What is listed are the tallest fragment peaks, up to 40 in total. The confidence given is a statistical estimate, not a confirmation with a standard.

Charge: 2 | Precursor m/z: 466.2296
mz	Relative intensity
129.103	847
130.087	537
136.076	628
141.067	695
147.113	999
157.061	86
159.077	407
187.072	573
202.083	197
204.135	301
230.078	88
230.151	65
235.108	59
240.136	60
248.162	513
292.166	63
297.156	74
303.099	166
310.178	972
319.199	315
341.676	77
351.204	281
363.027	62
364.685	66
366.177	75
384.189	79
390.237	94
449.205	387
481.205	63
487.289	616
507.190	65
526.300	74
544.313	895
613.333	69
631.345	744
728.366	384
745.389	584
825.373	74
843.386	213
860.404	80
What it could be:
1. ADNSGPAATK 99%
Modified residues: none | Calculated monoisotopic mass: 930.4407 Da | Matched intensity: 67% | Bonds covered: 8 of 9 | Protein's organism: Arabidopsis thaliana | Precursor neutral mass: 930.445 Da | Order not fixed by the main ion series: A1-D2
Marked peaks: 147.113 = y1; 544.313 = y6; 129.103 = y1-H2O; 631.345 = y7; 487.289 = y5; 745.389 = y8; 187.072 = b2; 130.087 = y1-NH3; 248.162 = y2; 159.077 = a2; 728.366 = y8-NH3; 319.199 = y3; 843.386 = y9-NH3; 202.083 = int(NS); 390.237 = y4; 230.078 = int(DN); 526.300 = y6-H2O; 297.156 = int(GPAA); 613.333 = y7-H2O; 364.685 = y8-NH3++; 230.151 = y2-H2O; 240.136 = int(PAA)

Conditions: The specimen is from Arabidopsis thaliana. Conditions of this sample: strain: Col-0; genotype: wild type; material: seedlings (cotyledons); treatment: none (no lincomycin); time: 6 days after sowing; extract: soluble protein fraction. Protein digestion was performed with trypsin. Measured on Q Exactive.